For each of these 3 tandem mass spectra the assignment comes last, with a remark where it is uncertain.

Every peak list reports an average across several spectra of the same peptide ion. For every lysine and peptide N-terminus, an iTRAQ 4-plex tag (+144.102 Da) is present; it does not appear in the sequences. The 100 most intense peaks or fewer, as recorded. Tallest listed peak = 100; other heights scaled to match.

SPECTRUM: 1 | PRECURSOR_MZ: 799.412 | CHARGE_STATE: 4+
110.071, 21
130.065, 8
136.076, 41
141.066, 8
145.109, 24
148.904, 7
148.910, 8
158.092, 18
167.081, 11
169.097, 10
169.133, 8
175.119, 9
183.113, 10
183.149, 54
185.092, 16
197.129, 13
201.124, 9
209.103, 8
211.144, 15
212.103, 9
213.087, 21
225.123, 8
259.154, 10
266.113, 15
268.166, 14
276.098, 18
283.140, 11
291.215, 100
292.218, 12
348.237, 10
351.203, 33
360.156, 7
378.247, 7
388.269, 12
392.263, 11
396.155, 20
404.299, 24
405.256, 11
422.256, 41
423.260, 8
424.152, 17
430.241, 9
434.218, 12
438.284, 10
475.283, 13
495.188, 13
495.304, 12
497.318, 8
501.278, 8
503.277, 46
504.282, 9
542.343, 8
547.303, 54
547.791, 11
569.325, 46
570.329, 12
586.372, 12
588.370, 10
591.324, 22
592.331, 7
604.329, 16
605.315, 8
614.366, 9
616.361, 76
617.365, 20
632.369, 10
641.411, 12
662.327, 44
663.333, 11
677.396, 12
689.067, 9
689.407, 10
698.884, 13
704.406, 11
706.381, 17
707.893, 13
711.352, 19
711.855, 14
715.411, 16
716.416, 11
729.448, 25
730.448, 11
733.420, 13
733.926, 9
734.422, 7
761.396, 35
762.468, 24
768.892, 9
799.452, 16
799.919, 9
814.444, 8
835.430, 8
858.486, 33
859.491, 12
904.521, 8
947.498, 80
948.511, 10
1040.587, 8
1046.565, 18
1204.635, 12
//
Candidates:
1. NLMLIELSYINTSHPDFLNEHFMK, probability 0.99
PTMs: only the fixed ones | Explained intensity: 38%
Fragment ions: 110.07: imm. H; 136.08: imm. Y; 145.11: whole tag; 259.15: b1; 291.22: y1; 292.22: y1 M+1; 360.16: PDF internal; 422.26: y2; 423.26: y2 M+1; 475.28: a3; 503.28: b3; 504.28: b3 M+1; 569.33: y3; 570.33: y3 M+1; 588.37: a4; 605.32: y8²⁺; 616.36: b4; 617.37: b4 M+1; 706.38: y4; 711.35: y10²⁺; 711.86: y10²⁺ M+1; 729.45: b5; 730.45: b5 M+1; 835.43: y5; 858.49: b6; 859.49: b6 M+1; 1040.59: b8-H2O; 1204.64: b9-NH3

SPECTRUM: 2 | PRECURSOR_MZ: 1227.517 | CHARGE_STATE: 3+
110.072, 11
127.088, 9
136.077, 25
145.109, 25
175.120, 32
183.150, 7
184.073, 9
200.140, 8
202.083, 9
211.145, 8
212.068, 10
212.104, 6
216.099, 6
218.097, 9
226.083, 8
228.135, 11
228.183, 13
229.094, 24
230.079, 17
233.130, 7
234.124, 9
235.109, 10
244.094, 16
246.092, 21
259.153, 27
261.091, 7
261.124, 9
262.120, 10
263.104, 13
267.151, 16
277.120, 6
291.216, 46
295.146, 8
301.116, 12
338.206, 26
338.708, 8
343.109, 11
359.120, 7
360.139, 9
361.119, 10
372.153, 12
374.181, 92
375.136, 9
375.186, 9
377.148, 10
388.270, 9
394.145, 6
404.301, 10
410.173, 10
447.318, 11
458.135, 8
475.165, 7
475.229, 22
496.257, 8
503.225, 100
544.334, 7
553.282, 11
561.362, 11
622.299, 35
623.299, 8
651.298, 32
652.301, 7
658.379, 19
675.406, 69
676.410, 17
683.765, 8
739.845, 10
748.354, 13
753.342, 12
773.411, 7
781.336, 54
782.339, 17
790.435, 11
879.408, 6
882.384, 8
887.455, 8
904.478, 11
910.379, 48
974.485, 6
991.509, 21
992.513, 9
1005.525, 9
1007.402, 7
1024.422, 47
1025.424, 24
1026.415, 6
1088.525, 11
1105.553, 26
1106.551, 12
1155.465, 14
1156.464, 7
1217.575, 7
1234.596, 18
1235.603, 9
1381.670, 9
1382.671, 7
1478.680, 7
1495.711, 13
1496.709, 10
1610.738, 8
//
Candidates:
1. NDEFMENMNNMDFFFDNFENSNDNNKR, probability 0.99
PTMs: only the fixed ones | Explained intensity: 79%
Fragment ions: 145.11: whole tag; 175.12: y1; 184.07: NS-H2O internal; 202.08: NS internal; 216.10: EN-CO internal; 218.10: NM-CO internal; 226.08: EN-H2O internal; 229.09: NN internal; 230.08: DN internal; 234.12: NF-CO internal; 235.11: DF-CO internal; 244.09: EN internal; 246.09: NM internal; 259.15: b1; 261.09: ME internal; 262.12: NF internal; 263.10: DF internal; 267.15: FF-CO internal; 277.12: EF internal; 295.15: FF internal; 338.21: y4²⁺; 338.71: y4²⁺ M+1; 360.14: NMN internal; 361.12: NMD internal; 374.18: b2; 375.14: MEN internal; 375.19: b2 M+1; 377.15: FDN internal; 394.15: MDF internal; 410.17: DFF internal; 447.32: y2; 475.17: NNMD internal; 475.23: a3; 496.26: y7²⁺; 503.23: b3; 544.33: y3-NH3; 553.28: y8²⁺; 561.36: y3; 658.38: y4-NH3; 675.41: y4; 676.41: y4 M+1; 739.85: y11-NH3²⁺; 748.35: y11²⁺; 753.34: a5; 773.41: y5-NH3; 781.34: b5; 782.34: b5 M+1; 790.44: y5; 879.41: y13²⁺; 882.38: a6; 887.46: y6-NH3; 904.48: y6; 910.38: b6; 974.49: y7-NH3; 991.51: y7; 992.51: y7 M+1; 1007.40: b7-NH3; 1024.42: b7; 1025.42: b7 M+1; 1026.42: b7 M+2; 1088.53: y8-NH3; 1105.55: y8; 1106.55: y8 M+1; 1155.47: b8; 1156.46: b8 M+1; 1217.58: y9-NH3; 1234.60: y9; 1235.60: y9 M+1; 1381.67: y10; 1382.67: y10 M+1; 1478.68: y11-NH3; 1495.71: y11; 1496.71: y11 M+1; 1610.74: y12

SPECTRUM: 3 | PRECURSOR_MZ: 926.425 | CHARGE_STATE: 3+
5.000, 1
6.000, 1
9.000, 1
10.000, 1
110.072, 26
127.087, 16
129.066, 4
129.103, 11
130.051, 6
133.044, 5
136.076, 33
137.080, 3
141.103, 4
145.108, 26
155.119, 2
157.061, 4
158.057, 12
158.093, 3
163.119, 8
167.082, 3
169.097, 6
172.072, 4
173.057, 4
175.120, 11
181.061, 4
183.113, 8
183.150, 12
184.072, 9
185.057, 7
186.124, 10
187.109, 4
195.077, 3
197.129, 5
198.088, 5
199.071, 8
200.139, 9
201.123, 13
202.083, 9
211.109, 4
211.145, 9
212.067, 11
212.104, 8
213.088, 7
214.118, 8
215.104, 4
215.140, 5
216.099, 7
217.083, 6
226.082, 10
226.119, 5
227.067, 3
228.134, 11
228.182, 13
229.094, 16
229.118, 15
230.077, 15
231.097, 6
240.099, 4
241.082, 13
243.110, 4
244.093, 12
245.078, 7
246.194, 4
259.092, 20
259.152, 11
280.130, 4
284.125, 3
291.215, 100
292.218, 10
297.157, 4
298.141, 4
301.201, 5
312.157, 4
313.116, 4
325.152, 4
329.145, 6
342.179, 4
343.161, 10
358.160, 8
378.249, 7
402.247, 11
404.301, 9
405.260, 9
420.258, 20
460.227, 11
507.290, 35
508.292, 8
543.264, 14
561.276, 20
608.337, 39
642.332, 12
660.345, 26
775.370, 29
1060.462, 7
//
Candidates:
1. NSNTVDS[Phospho]SENVEEVVDNLTSEK, probability 0.50
2. NSNTVDSS[Phospho]ENVEEVVDNLTSEK, probability 0.40
Positional isomers that this scan does not fully resolve.
Fragment ions (best match): 145.11: whole tag; 259.15: b1; 291.22: y1; 292.22: y1 M+1; 325.15: ENV-H2O internal; 329.15: VDN internal; 343.16: ENV internal; 358.16: VEE internal; 402.25: y2-H2O; 420.26: y2; 460.23: b3; 507.29: y3; 508.29: y3 M+1; 543.26: b4-H2O; 561.28: b4; 608.34: y4; 642.33: b5-H2O; 660.35: b5; 775.37: b6; 1060.46: b9-H3PO4

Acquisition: Sample species: Plasmodium falciparum. Note that fragmentation was by HCD.